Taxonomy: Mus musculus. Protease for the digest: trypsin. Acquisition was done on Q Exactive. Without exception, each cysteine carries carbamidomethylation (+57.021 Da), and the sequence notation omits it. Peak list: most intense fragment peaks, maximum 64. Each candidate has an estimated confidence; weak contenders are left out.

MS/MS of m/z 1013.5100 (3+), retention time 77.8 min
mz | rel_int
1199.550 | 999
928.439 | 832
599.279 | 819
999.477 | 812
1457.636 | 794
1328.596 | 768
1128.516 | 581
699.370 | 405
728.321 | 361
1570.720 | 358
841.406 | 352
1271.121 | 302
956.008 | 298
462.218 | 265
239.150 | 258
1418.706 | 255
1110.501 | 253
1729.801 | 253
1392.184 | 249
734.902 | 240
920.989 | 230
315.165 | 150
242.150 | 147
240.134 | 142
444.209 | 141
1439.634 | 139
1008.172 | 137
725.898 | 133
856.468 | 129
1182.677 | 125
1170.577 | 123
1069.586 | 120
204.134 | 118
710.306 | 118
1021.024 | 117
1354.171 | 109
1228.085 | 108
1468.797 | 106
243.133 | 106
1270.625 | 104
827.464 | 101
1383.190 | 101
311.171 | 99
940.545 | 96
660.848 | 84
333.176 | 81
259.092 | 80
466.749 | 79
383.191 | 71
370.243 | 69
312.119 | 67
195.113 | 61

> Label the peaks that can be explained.
204.134 = y2 | 239.150 = b2-H2O | 240.134 = b2-NH3 | 242.150 = internal-QL | 243.133 = internal-LE | 259.092 = internal-EE | 315.165 = y3-H2O | 333.176 = y3 | 370.243 = b3 | 444.209 = y4-H2O | 462.218 = y4 | 599.279 = y5 | 699.370 = b6 | 710.306 = y6-H2O | 725.898 = b13-H2O^2 | 728.321 = y6 | 734.902 = b13^2 | 827.464 = b7 | 841.406 = y7 | 928.439 = y8 | 940.545 = b8 | 956.008 = b17^2 | 999.477 = y9 | 1069.586 = b9 | 1110.501 = y10-H2O | 1128.516 = y10 | 1170.577 = y21^2 | 1182.677 = b10 | 1199.550 = y11 | 1270.625 = y23^2 | 1271.121 = y23^2 M+1 | 1328.596 = y12 | 1383.190 = y25-NH3^2 | 1439.634 = y13-H2O | 1457.636 = y13 | 1468.797 = b13 | 1570.720 = y14

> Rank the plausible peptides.
KQLEAEKLELQSALEEAEASLEHEEGK
Assignment confidence: 99%